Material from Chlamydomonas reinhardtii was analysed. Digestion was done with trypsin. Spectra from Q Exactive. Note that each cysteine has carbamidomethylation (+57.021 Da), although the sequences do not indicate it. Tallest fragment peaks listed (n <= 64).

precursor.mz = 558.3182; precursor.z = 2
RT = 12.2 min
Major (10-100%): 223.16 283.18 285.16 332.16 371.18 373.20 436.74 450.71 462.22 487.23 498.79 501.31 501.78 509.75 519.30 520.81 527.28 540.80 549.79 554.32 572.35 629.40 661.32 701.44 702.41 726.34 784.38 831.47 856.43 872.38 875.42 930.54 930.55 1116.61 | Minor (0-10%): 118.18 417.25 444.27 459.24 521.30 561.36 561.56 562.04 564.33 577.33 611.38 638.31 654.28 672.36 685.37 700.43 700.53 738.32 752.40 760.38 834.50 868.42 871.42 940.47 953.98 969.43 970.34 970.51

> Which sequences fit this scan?
  GQVMAKPGSIK: 0.99

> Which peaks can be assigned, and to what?
831.47 -> y8; 501.31 -> y5; 930.55 -> y9; 629.40 -> y6; 283.18 -> internal-KPG; 549.79 -> precursor-NH3(2+); 285.16 -> b3; 487.23 -> b5; 856.43 -> b9; 700.43 -> y7; 459.24 -> a5; 611.38 -> y6-H2O

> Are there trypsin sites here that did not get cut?
Count: 0.